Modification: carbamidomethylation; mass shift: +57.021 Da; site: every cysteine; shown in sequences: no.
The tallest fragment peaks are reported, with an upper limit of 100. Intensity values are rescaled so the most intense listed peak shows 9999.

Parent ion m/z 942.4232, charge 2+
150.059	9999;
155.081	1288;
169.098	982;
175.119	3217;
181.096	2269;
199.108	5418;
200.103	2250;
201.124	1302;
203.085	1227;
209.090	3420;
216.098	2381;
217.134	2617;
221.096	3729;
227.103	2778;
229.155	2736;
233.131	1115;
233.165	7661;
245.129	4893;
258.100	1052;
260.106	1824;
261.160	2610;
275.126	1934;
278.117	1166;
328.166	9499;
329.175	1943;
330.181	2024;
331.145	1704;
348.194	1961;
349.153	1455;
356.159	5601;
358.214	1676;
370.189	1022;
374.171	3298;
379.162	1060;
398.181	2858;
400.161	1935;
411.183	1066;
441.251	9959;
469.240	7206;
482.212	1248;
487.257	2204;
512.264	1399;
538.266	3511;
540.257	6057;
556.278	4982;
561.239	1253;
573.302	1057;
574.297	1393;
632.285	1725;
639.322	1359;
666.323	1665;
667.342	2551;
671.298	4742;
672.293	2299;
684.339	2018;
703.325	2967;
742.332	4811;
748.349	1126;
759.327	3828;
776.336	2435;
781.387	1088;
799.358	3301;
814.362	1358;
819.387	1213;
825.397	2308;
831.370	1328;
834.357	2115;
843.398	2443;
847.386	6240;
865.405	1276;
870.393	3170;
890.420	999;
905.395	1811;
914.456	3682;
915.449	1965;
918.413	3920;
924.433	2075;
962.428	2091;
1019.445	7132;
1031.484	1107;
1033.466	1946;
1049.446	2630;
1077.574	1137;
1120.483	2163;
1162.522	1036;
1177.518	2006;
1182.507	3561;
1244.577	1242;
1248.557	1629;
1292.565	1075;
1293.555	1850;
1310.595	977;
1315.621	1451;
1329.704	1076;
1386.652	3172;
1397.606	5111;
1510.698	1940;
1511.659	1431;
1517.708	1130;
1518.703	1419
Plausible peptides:
  EPFLSQYPYHAAMAGAM	0.99
Modifications: none
Chemical formula: C86H122N20O24S2
Monoisotopic mass: 1882.8382 Da
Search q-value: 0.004
Neutral mass: 1882.832 Da
Specificity: one end was not made by the enzyme
Residues whose order the peaks leave open: E1-P2, S5-Q6, P8-Y9, H10-M13
Marked peaks: 150.059 = y(1)+ | 199.108 = a(2)+ | 200.103 = internal AGA | 203.085 = y(2)-H2O+ | 209.090 = b(2)-H2O+ | 221.096 = y(2)+ | 227.103 = b(2)+ | 260.106 = y(3)-H2O+ | 278.117 = y(3)+ | 330.181 = internal FLS-H2O | 331.145 = y(4)-H2O+ | 348.194 = internal FLS | 349.153 = y(4)+ | 356.159 = b(3)-H2O+ | 358.214 = internal PFL | 374.171 = b(3)+ | 379.162 = internal SQY | 398.181 = internal PYH | 411.183 = internal HAAM | 469.240 = b(4)-H2O+ | 487.257 = b(4)+ | 540.257 = internal PYHAA | 556.278 = b(5)-H2O+ | 573.302 = internal PFLSQ | 671.298 = internal PYHAAM | 684.339 = b(6)-H2O+ | 759.327 = y(8)+ | 865.405 = b(7)+ | 1019.445 = y(10)+ | 1182.507 = y(11)+ | 1244.577 = b(10)-H2O+ | 1315.621 = b(11)-H2O+ | 1386.652 = b(12)-H2O+ | 1397.606 = y(13)+ | 1510.698 = y(14)+

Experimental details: The origin of the sample is Bombyx mori. Sample conditions: material: whole animal; time: egg, freshly laid (white); stage: egg. Protein cleavage by trypsin. Peptides were fragmented with HCD and the spectra were recorded on Orbitrap Exploris 480.